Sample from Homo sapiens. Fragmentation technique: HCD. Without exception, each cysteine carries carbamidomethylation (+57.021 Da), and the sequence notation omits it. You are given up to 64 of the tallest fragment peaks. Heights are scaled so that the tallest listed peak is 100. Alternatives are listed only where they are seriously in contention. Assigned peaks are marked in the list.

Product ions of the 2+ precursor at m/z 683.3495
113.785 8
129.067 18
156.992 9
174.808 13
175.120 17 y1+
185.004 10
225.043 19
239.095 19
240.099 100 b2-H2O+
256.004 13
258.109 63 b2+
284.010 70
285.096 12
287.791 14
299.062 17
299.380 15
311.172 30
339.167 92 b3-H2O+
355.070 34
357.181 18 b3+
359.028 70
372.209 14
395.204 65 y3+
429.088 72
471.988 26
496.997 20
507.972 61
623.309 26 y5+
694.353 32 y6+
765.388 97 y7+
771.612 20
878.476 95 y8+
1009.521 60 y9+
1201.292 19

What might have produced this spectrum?
EQVMIAALDYGR - 99%

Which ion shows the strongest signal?
At m/z 240.099 the ion is b2-H2O+, which denotes the first 2 residues (EQ), charge 1+ after loss of water.